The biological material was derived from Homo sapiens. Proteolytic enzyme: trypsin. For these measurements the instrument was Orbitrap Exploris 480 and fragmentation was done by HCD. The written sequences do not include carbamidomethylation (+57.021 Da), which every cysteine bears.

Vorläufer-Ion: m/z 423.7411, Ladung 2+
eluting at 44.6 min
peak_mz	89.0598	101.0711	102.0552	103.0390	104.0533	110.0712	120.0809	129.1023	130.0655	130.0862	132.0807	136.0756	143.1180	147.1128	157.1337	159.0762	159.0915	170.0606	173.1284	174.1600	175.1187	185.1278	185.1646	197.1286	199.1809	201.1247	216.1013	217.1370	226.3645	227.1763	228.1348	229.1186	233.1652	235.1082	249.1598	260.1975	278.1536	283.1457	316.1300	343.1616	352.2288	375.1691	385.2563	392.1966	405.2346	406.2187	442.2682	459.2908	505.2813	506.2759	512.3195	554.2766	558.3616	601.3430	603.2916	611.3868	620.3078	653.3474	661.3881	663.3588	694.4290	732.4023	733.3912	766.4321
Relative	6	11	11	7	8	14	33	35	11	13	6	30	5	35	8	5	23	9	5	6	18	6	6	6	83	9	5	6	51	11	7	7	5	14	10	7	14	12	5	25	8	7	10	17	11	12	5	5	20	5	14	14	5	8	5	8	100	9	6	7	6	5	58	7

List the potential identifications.
LLDLNMK (confidence 0.99)

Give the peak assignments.
* 104.0533 = immonium M
* 129.1023 = y1-H2O
* 130.0862 = y1-NH3
* 147.1128 = y1
* 199.1809 = a2
* 227.1763 = b2
* 278.1536 = y2
* 343.1616 = internal DLN
* 375.1691 = y3-NH3
* 392.1966 = y3
* 505.2813 = y4
* 620.3078 = y5
* 733.3912 = y6
Apparently also in the isolation window: LRLEVTVQALK, charge 3, m/z 423.93; its peaks: y2 260.1975, y4 459.2908, b4 512.3195, y5 558.3616, b5 611.3868